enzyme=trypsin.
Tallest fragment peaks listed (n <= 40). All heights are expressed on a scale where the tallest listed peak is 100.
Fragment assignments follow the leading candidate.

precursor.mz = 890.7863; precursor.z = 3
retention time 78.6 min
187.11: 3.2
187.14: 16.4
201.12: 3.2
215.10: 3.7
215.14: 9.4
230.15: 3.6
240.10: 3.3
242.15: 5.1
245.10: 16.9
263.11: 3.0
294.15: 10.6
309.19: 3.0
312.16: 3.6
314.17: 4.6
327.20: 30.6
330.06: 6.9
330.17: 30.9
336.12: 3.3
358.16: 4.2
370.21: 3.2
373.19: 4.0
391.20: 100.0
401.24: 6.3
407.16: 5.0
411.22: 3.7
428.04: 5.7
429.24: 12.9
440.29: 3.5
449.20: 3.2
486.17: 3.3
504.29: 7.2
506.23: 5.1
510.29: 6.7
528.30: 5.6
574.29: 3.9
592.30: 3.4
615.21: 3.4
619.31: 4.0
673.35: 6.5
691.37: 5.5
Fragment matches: [(294.15, "y2 +M(+15.99)K"), (391.20, "y3 +P"), (504.29, "y4 +I"), (309.19, "y5++ +L"), (215.14, "b2 +TL"), (330.17, "b3 +D"), (429.24, "b4 +V"), (528.30, "b5 +V"), (691.37, "b6 +Y"), (230.15, "y2-CH4SO"), (327.20, "y3-CH4SO"), (373.19, "y3-H2O"), (440.29, "y4-CH4SO"), (312.16, "b3-H2O"), (411.22, "b4-H2O"), (510.29, "b5-H2O"), (673.35, "b6-H2O"), (187.14, "a2"), (401.24, "a4"), (187.11, "DV-CO internal"), (215.10, "DV internal"), (242.15, "IQ internal"), (245.10, "PM(+15.99) internal"), (314.17, "DVV internal"), (336.12, "GDY internal"), (358.16, "DEL internal"), (370.21, "IQQ internal"), (407.16, "GDYA internal"), (449.20, "YIGD internal")]
Putative IDs:
1. TLDVVYIGDYAVIQQMDELIPM(+15.99)K 90%
Mass error: +1.4 ppm | Share of listed intensity explained: 88% | Bonds covered: 9 of 22 | Neutral mass: 2669.337 Da | Residues whose order the peaks leave open: T1-L2, I7-E18, M22-K23